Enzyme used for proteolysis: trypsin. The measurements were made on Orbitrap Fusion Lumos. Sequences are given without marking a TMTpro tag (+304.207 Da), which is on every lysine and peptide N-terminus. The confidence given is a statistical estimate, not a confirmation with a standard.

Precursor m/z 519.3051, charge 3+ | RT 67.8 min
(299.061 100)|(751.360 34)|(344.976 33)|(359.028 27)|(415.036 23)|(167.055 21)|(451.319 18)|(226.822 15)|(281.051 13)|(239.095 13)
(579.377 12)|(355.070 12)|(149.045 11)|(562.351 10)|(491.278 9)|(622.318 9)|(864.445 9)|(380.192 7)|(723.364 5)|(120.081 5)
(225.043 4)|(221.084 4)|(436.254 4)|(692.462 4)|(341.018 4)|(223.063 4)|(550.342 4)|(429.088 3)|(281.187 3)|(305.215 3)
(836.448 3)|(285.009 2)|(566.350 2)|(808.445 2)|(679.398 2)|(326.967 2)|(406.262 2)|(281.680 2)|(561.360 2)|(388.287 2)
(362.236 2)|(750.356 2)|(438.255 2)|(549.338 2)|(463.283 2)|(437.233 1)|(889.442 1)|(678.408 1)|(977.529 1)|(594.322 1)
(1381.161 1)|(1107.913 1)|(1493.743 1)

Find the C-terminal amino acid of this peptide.
It is lysine (K).

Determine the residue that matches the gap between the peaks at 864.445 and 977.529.
A gap of 113.084 fits leucine or isoleucine (L/I), residue mass 113.084.

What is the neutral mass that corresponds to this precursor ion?
Multiplying (m/z − 1.00728) by 3 gives a neutral mass of 1554.893 Da.

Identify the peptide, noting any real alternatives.
  GEMELLQK - 99%

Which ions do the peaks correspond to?
751.360 -> b4, 451.319 -> y1, 579.377 -> y2, 562.351 -> y2-NH3, 491.278 -> b2, 622.318 -> b3, 864.445 -> b5, 723.364 -> a4, 692.462 -> y3, 305.215 -> cleaved tag, 836.448 -> a5, 281.680 -> y2-NH3 2+, 362.236 -> b1, 463.283 -> a2, 977.529 -> b6, 594.322 -> a3

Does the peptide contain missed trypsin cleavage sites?
Missed sites: 0.

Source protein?
histidine kinase (Bd2576, Q6MK37), residues 282 to 289.

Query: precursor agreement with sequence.
The theoretical value, m/z 519.3052, yields a relative error of -0.1 ppm.